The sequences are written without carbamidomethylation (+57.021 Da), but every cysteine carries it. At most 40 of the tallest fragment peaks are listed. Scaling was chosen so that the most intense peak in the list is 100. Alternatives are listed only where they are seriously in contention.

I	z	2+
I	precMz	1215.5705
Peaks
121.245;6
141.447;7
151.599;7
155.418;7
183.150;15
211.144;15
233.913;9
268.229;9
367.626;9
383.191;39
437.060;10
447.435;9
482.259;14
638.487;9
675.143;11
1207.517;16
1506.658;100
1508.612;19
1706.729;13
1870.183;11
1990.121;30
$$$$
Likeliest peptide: IEPIGDVSLPMASSQEDNAAEEK (0.60)
Identified fragments: int. PIGD 383.191, int. PIGDV 482.259, y11+ 1207.517, y14+ 1506.658, y16+ 1706.729

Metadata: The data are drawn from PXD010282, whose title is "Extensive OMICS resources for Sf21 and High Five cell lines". Species in the dataset: Spodoptera frugiperda and Trichoplusia ni. The sample: strain: High Five; material: cells; extract: tryptic peptides, high pH reversed-phase prefractionated; method: MaxQuant Andromeda peak list, HCD FTMS. The digest was prepared with trypsin. Processing: isotope clusters collapsed and converted to charge 1; other peaks left as measured.